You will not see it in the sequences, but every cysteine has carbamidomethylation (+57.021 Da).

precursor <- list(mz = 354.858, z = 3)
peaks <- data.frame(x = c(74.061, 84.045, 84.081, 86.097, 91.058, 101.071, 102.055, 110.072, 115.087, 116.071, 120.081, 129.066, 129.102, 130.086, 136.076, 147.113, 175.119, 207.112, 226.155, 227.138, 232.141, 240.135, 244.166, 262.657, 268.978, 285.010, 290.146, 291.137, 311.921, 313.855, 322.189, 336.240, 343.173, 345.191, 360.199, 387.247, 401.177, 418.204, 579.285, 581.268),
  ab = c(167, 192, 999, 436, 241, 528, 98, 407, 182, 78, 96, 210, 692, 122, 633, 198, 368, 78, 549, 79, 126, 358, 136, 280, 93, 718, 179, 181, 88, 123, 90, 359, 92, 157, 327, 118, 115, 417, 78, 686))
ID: KTESASVQGR 90%
Elemental formula: C42H75N15O17; Monoisotopic mass: 1061.5465 Da; Matched intensity: 26%; Backbone bonds with an ion: 3 of 9; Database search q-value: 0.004; From protein: Ribosome-binding protein 1 (RRBP1, Q9P2E9); Position in protein: 599-608; Species: Homo sapiens; Neutral mass: 1061.552 Da; Order not shown by the fragments: K1-V7
Ion assignments:
  84.081 immonium K-NH3
  101.071 immonium Q
  175.119 y1+
  360.199 y3+
  84.045 immonium E-H2O
  74.061 immonium T
  232.141 y2+
  102.055 immonium E
  343.173 y3-NH3+

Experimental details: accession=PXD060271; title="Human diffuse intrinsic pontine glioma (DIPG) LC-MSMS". Source species: Homo sapiens. Sample conditions: material: cells; extract: anti-Flag immunoprecipitation. The proteins had been digested by trypsin. How were the spectra acquired? On Q Exactive HF, using HCD.